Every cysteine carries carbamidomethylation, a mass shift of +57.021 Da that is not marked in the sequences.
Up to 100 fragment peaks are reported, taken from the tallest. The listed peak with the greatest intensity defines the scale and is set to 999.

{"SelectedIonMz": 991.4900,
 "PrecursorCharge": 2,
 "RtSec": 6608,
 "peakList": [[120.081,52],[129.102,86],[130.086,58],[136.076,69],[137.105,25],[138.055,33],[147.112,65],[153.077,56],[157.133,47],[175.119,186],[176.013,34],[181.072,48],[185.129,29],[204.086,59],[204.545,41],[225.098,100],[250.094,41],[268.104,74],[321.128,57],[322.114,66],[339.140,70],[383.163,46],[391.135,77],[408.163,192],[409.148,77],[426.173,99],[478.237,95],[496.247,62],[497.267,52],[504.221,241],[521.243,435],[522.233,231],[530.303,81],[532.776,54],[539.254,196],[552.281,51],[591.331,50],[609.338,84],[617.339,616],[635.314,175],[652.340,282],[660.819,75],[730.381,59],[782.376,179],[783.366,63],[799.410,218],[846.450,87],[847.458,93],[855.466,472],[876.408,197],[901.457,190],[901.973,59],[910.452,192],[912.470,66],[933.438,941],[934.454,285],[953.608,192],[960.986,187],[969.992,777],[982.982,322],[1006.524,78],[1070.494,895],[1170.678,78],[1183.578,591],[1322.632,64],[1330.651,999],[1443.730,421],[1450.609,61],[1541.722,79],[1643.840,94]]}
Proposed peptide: [Carbamyl]-HSASLIFLHGSGDSGQGLR
Confidence in the match: firm, 99%
Mods: carbamylation on the N-terminus | Chemical formula: C84H132N28O28 | Calculated monoisotopic mass: 1980.9766 Da | Protein: Lysophospholipase-like protein 1 (LYPLAL1, Q5VWZ2) | Taxon: Homo sapiens
Labelled peaks:
m/z 175.12: y1
m/z 530.30: y5
m/z 617.34: y6
m/z 876.41: y9
m/z 933.44: y10
m/z 1070.49: y11
m/z 1183.58: y12
m/z 1330.65: y13
m/z 1443.73: y14
m/z 1643.84: y16
m/z 901.46: y18(2+)
m/z 181.07: b1
m/z 268.10: b2
m/z 339.14: b3
m/z 426.17: b4
m/z 539.25: b5
m/z 652.34: b6
m/z 799.41: b7
m/z 250.09: b2-18
m/z 321.13: b3-18
m/z 408.16: b4-18
m/z 521.24: b5-18
m/z 153.08: a1
m/z 982.98: prec-17(2+)
m/z 120.08: imm. F

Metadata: The specimen is from Homo sapiens. The sample: run type: fraction series; strain: HEK293; material: cells; dose: 250 µg peptide; fraction: 05. Proteolytic enzyme: trypsin. These are HCD spectra.